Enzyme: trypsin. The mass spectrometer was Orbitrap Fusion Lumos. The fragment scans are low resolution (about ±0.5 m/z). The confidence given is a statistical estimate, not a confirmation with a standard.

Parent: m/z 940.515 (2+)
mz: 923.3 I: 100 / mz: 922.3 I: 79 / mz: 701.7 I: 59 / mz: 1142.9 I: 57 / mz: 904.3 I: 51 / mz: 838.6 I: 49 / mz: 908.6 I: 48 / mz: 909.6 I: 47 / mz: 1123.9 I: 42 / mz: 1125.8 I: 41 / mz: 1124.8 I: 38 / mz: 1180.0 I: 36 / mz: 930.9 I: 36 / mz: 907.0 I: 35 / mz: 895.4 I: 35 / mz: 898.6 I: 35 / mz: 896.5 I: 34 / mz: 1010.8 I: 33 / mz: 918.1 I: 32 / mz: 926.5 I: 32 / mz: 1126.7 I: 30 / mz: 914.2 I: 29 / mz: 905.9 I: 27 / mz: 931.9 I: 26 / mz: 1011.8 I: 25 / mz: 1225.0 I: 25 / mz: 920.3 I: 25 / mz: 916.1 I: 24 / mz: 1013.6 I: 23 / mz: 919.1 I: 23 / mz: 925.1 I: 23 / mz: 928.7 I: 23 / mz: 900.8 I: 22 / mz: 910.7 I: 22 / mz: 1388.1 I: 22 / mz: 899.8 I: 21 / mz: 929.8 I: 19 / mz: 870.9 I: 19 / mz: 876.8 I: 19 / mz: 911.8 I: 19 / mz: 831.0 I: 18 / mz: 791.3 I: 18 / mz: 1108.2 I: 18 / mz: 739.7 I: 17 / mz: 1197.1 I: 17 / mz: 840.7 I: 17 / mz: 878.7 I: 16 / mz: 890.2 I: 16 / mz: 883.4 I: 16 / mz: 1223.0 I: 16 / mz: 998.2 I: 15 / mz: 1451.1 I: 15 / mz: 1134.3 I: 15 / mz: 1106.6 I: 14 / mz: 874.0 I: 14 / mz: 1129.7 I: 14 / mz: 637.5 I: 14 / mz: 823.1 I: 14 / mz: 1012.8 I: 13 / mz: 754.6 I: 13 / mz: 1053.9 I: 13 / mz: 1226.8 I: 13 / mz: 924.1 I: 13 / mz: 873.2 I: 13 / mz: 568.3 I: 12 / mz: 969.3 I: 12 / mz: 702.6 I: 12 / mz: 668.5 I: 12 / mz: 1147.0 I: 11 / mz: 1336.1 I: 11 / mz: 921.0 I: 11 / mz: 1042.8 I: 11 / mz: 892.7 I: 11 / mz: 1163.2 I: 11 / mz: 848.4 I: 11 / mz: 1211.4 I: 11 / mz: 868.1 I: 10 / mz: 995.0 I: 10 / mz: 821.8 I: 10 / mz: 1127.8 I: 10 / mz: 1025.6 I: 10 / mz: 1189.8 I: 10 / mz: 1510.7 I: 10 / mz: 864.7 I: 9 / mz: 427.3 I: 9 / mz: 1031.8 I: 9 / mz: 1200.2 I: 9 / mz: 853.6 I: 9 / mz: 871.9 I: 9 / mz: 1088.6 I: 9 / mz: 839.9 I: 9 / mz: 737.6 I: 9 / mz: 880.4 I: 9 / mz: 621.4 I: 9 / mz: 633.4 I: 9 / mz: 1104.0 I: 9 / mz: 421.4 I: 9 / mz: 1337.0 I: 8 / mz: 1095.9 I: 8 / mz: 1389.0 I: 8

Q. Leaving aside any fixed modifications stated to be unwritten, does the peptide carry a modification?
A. The answer is no.

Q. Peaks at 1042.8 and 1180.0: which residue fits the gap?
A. A gap of 137.2 fits histidine (H), residue mass 137.1.

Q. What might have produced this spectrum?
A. TQTVDLVLTAHPTQSIR (99%)

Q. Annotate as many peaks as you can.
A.
m/z 701.7: y6
m/z 838.6: y7
m/z 1010.8: y9
m/z 1123.9: y10
m/z 1223.0: y11
m/z 1336.1: y12
m/z 1451.1: y13
m/z 890.2: y16^2
m/z 1042.8: b10
m/z 1180.0: b11
m/z 739.7: b7-H2O
m/z 853.6: b8-NH3 or b16^2
m/z 702.6: y6 iso1
m/z 1011.8: y9 iso1
m/z 1124.8: y10 iso1
m/z 1337.0: y12 iso1

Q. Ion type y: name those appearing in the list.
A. y6, y7, y9, y10, y11, y12, y13 and y16.

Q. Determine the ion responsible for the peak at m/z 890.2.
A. The ion y16^2 accounts for m/z 890.2: the last 16 residues (QTVDLVLTAHPTQSIR), charge 2+.